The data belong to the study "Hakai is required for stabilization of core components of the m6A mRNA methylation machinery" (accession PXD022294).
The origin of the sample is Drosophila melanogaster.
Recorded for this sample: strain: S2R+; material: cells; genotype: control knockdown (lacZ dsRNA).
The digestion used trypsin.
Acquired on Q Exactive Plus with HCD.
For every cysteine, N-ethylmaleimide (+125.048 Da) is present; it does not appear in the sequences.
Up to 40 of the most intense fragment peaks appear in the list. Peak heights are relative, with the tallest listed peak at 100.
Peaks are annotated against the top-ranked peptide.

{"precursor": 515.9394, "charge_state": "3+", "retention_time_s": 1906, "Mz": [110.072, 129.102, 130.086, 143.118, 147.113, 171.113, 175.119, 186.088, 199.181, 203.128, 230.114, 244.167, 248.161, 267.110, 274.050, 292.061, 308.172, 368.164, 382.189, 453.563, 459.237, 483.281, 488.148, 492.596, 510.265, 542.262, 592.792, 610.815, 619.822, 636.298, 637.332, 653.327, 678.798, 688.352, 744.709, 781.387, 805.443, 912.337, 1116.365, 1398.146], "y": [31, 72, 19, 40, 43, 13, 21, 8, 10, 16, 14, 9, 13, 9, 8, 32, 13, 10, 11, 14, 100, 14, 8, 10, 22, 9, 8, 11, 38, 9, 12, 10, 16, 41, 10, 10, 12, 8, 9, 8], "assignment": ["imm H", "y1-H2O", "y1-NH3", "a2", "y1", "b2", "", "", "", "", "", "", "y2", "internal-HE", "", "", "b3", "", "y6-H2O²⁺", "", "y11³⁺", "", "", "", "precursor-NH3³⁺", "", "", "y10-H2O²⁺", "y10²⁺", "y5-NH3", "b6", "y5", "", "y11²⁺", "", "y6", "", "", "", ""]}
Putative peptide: AVHESLKQQNYTK - very high
Modified residues: none
Bond coverage: 7 of 12
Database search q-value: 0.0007
Protein match: LD10780p (Dmel\CG12325, Q5U0X8)
Order not fixed by the main ion series: A1-V2, E4-L6, Q9-Y11